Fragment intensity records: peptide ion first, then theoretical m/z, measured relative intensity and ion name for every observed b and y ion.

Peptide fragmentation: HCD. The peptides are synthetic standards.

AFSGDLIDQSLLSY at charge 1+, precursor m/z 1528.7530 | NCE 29
1) 219.113: 7 (b2)
2) 478.193: 28 (b5)
3) 591.277: 96 (b6)
4) 704.361: 100 (b7)
5) 819.388: 58 (b8)
6) 947.447: 59 (b9)
7) 1034.479: 80 (b10)
8) 1147.563: 55 (b11)
9) 1260.647: 29 (b12)
10) 1347.679: 12 (b13)

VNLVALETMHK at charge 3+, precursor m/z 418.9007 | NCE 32
1) 147.113: 40 (y1)
2) 214.119: 50 (b2)
3) 284.172: 63 (y2)
4) 327.203: 42 (b3)
5) 379.697: 13 (y6++)
6) 415.212: 41 (y3)
7) 415.215: 41 (y7++)
8) 426.271: 4 (b4)
9) 464.750: 11 (y8++)
10) 516.260: 46 (y4)
11) 645.302: 57 (y5)
12) 758.387: 45 (y6)
13) 829.424: 100 (y7)
14) 928.492: 32 (y8)

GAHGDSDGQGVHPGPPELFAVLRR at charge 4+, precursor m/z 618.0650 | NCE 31
1) 129.066: 1 (b2)
2) 175.119: 10 (y1)
3) 266.125: 15 (b3)
4) 307.708: 1 (y5++)
5) 323.146: 3 (b4)
6) 381.243: 2 (y6++)
7) 399.908: 1 (y10+++)
8) 437.785: 5 (y7++)
9) 438.173: 2 (b5)
10) 441.670: 2 (b10++)
11) 444.304: 2 (y3)
12) 451.266: 6 (y12+++)
13) 496.953: 9 (y13+++)
14) 525.205: 1 (b6)
15) 548.983: 1 (y15+++)
16) 550.832: 1 (y9++)
17) 559.734: 11 (b12++)
18) 599.359: 7 (y10++)
19) 610.676: 8 (y17+++)
20) 614.410: 1 (y5)
21) 627.870: 11 (y11++)
22) 636.771: 3 (b14++)
23) 640.232: 3 (b7)
24) 649.018: 1 (y18+++)
25) 676.396: 100 (y12++)
26) 678.029: 6 (y19+++)
27) 697.254: 1 (b8)
28) 716.371: 5 (y20+++)
29) 735.378: 26 (y21+++)
30) 744.925: 11 (y13++)
31) 761.478: 1 (y6)
32) 765.714: 1 (b23+++)
33) 781.065: 1 (y22+++)
34) 794.460: 1 (y14++)
35) 798.345: 3 (b17++)
36) 822.970: 4 (y15++)
37) 854.887: 3 (b18++)
38) 882.334: 7 (b10)
39) 981.402: 11 (b11)
40) 1118.461: 1 (b12)

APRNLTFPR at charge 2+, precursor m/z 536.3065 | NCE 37
1) 169.097: 4 (b2)
2) 175.119: 100 (y1)
3) 272.172: 14 (y2)
4) 325.198: 5 (b3)
5) 419.240: 7 (y3)
6) 439.241: 5 (b4)
7) 452.262: 7 (y7++)
8) 500.788: 10 (y8++)
9) 520.288: 10 (y4)
10) 633.372: 9 (y5)
11) 653.373: 10 (b6)
12) 747.415: 21 (y6)
13) 800.441: 18 (b7)

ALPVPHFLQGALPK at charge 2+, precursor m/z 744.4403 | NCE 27
1) 147.113: 2 (y1)
2) 185.128: 6 (b2)
3) 244.166: 25 (y2)
4) 282.181: 21 (b3)
5) 357.250: 3 (y3)
6) 381.250: 6 (b4)
7) 485.308: 2 (y5)
8) 505.793: 6 (y9++)
9) 530.801: 1 (b10++)
10) 554.319: 100 (y10++)
11) 566.319: 1 (b11++)
12) 603.853: 2 (y11++)
13) 613.367: 3 (y6)
14) 652.380: 69 (y12++)
15) 708.922: 5 (y13++)
16) 726.451: 4 (y7)
17) 762.430: 1 (b7)
18) 873.519: 11 (y8)
19) 1003.572: 1 (b9)
20) 1010.578: 4 (y9)
21) 1060.594: 7 (b10)
22) 1107.631: 66 (y10)
23) 1131.631: 5 (b11)
24) 1206.699: 5 (y11)
25) 1244.715: 13 (b12)
26) 1303.752: 11 (y12)

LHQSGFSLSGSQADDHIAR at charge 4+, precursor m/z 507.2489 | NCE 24
1) 175.119: 3 (y1)
2) 246.156: 3 (y2)
3) 251.150: 3 (b2)
4) 335.669: 2 (b6++)
5) 359.240: 3 (y3)
6) 379.185: 6 (b7++)
7) 386.183: 10 (y11+++)
8) 399.199: 4 (y7++)
9) 423.878: 5 (y12+++)
10) 435.727: 3 (b8++)
11) 463.228: 5 (y8++)
12) 479.243: 6 (b9++)
13) 496.299: 2 (y4)
14) 506.744: 12 (y9++)
15) 523.262: 5 (b5)
16) 535.255: 47 (y10++)
17) 578.771: 100 (y11++)
18) 611.326: 2 (y5)
19) 635.313: 13 (y12++)
20) 638.301: 4 (y18+++)
21) 670.331: 15 (b6)
22) 678.829: 7 (y13++)
23) 726.353: 5 (y6)
24) 757.363: 21 (b7)
25) 797.390: 6 (y7)
26) 870.447: 4 (b8)

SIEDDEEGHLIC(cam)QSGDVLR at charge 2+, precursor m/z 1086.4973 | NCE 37
1) 175.119: 59 (y1)
2) 201.123: 29 (b2)
3) 288.203: 9 (y2)
4) 387.271: 66 (y3)
5) 445.193: 5 (b4)
6) 559.320: 12 (y5)
7) 560.220: 7 (b5)
8) 646.352: 21 (y6)
9) 649.338: 8 (y11++)
10) 774.410: 18 (y7)
11) 864.404: 5 (y15++)
12) 934.441: 100 (y8)
13) 1012.385: 26 (b9)
14) 1047.525: 92 (y9)
15) 1125.469: 12 (b10)
16) 1160.609: 73 (y10)
17) 1238.554: 6 (b11)
18) 1297.668: 19 (y11)
19) 1354.690: 30 (y12)
20) 1483.732: 12 (y13)